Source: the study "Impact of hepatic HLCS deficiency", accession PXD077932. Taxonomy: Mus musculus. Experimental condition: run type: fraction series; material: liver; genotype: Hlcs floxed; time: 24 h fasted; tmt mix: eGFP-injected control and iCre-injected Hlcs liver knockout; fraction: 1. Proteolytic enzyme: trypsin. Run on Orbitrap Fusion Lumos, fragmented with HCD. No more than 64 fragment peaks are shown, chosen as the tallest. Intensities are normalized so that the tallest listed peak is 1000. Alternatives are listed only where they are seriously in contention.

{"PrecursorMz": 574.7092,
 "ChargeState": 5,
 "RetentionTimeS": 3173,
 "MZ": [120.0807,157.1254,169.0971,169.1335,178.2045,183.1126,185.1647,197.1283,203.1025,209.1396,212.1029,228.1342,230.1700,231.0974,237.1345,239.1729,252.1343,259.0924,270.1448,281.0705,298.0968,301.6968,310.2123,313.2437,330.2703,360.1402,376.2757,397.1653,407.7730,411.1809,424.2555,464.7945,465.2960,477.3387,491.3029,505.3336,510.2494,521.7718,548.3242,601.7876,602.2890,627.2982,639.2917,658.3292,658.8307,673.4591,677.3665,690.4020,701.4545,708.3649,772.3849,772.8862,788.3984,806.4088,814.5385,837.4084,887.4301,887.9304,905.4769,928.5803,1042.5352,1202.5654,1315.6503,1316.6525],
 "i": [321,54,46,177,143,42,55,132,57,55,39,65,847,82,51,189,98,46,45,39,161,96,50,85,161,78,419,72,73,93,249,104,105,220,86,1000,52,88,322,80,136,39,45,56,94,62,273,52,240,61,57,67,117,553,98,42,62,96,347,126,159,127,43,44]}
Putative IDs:
  K[+229.1629]FPVLNPATEEVIC[+57.0215]HVEEGDK[+229.1629]	98%
Monoisotopic mass: 2868.5097 Da
Mass error: -0.0 ppm
Share of listed intensity explained: 89%
Cleavages seen: 16 of 20
Measured neutral mass: 2868.510 Da
Stretches of unproven order: K1-F2, P7-A8, T9-E10, E11-V12
Assignments: b2 at 505.3336 | whole tag at 230.1700 | y5 at 806.4088 | y1 at 376.2757 | y6 at 905.4769 | y3 at 548.3242 | F immonium at 120.0807 | y4 at 677.3665 | int. PVLN at 424.2555 | b4 at 701.4545 | a2 at 477.3387 | int. PV-CO at 169.1335 | int. C[+57.0215]H at 298.0968 | a1 at 330.2703 | y7 at 1042.5352 | int. PV at 197.1283 | y8 at 1202.5654 | b6 at 928.5803 | y5-H2O at 788.3984 | b6++ M+1 at 465.2960 | b6++ at 464.7945 | int. PAT-H2O at 252.1343 | b5 at 814.5385 | y13++ M+1 at 887.9304 | b3++ at 301.6968 | int. IC[+57.0215]H at 411.1809 | y7++ at 521.7718 | y2 at 491.3029 | int. TE at 231.0974 | y8++ at 601.7876 | int. TEE at 360.1402 | b5++ at 407.7730 | int. C[+57.0215]HV at 397.1653 | y11++ M+1 at 772.8862 | int. LN at 228.1342 | a4 at 673.4591 | y13++ at 887.4301 | y11++ at 772.3849 | int. TE-CO at 203.1025 | y9++ at 658.3292 | int. HV-CO at 209.1396 | int. VIC[+57.0215]H at 510.2494 | int. HV at 237.1345 | int. PVL at 310.2123 | int. PA at 169.0971 | int. EE at 259.0924 | int. PAT at 270.1448 | y9 M+1 at 1316.6525 | y9 at 1315.6503 | int. NP at 212.1029 | int. PATEEV at 627.2982